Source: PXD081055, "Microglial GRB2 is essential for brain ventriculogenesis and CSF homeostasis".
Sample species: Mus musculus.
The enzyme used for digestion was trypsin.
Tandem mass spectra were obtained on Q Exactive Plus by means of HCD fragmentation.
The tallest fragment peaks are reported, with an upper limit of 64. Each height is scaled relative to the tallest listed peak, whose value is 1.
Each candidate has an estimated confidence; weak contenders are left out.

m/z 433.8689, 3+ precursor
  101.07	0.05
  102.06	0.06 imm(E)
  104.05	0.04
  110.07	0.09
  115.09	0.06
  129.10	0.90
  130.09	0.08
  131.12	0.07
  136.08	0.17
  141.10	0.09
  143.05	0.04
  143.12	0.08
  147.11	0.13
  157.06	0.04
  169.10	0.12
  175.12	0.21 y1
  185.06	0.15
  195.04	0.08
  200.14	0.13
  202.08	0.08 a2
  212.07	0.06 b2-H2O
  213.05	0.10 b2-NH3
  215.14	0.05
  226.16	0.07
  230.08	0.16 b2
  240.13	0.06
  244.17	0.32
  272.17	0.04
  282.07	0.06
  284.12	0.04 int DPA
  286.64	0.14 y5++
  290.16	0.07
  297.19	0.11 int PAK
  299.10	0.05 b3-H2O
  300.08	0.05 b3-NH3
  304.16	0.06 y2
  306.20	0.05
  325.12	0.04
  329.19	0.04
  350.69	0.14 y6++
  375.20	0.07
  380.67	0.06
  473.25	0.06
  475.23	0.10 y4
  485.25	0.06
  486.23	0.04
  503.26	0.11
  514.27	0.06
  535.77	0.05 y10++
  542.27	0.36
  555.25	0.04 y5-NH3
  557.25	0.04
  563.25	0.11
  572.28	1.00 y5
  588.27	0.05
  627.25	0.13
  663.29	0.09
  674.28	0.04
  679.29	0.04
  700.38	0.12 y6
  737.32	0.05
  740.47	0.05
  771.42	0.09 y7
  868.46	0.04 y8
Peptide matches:
#1 DNSDPAKPGNER - 99%
Modified residues: none
Monoisotopic mass: 1298.5851 Da
Error: -0.2 ppm
Protein match: Hepatoma-derived growth factor-related protein 2 (Hdgfl2, Q3UMU9)
Location: 638-649
Species: Mus musculus
Precursor neutral mass: 1298.585 Da
Residues whose order the peaks leave open: D1-N2, S3-D4, G9-N10
Apparently also in the isolation window: RPSSGGPC[Carbamidomethyl]QAER (3+, m/z 434.54): 375.20 = y3 | 503.26 = y4 | 542.27 = b6 | 663.29 = y5